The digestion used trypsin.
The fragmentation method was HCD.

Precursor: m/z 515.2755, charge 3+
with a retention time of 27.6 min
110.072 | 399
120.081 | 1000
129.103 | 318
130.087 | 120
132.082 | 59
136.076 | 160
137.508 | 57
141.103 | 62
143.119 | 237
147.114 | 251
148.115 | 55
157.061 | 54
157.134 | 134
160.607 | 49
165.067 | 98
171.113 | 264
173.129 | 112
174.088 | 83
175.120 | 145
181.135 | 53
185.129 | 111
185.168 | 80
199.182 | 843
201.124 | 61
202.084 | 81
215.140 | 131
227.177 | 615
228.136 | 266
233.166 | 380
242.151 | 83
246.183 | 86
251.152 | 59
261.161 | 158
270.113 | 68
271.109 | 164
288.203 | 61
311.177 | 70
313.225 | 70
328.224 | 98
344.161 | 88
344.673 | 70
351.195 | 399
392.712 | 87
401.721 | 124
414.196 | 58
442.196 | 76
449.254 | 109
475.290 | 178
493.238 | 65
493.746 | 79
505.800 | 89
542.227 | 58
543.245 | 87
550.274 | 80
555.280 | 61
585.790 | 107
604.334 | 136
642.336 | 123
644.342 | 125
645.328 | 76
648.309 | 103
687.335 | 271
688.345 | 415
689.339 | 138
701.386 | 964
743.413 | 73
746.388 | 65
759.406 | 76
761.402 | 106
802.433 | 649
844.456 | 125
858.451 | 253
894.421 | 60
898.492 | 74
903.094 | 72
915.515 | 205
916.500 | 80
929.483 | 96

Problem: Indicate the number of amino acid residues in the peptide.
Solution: 13 amino acid residues.

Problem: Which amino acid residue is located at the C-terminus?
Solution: Lysine, symbol K.

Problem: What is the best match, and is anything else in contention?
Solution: FLIANSHLSYNHK (prob. 0.99)

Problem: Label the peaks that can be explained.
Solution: 110.072 imm(H) | 120.081 imm(F) | 129.103 y1-H2O | 130.087 y1-NH3 | 136.076 imm(Y) | 147.114 y1 | 148.115 y1 iso1 | 233.166 a2 | 261.161 b2 | 493.238 y8++ | 550.274 y9++ | 585.790 y10++ | 642.336 y11++ | 648.309 y5 | 761.402 y6